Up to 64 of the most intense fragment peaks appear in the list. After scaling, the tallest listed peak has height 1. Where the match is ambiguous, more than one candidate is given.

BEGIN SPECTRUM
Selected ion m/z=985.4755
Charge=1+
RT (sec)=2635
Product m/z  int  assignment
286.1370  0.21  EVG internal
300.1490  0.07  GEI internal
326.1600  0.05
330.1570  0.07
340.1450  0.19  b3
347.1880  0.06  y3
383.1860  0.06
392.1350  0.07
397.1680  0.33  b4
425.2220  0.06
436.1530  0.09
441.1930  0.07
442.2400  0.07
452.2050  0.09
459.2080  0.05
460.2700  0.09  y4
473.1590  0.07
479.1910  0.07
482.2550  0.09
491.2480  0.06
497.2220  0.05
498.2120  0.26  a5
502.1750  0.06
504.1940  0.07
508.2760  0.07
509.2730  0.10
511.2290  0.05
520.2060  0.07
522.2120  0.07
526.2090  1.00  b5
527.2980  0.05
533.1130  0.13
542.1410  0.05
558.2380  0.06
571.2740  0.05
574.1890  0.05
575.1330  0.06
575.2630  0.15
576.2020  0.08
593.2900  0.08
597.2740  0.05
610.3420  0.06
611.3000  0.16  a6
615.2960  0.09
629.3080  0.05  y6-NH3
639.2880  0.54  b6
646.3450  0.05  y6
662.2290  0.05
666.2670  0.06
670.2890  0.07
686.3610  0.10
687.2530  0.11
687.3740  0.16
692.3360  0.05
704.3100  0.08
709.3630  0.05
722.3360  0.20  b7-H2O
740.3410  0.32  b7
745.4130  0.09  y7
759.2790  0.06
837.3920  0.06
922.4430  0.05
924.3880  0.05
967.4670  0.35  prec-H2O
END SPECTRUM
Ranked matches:
1. [-17.0265]-QEVGEITNL [near certain]
Share of listed intensity explained: 54% | Bond coverage: 6 of 8 | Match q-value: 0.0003 | Precursor neutral mass: 984.468 Da | Residues the ladder does not order: Q1-E2, N8-L9

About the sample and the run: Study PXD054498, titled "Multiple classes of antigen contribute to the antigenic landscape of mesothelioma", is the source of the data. Sampled organism(s): Homo sapiens. The sample: material: pleural effusion cells; clinical group: epithelioid malignant pleural mesothelioma; extract: HLA class I peptides (W6/32 immunoprecipitation). Keep in mind that nobody digested this sample with a protease before measuring it. Instrument of acquisition: Bruker Daltonics timsTOF series.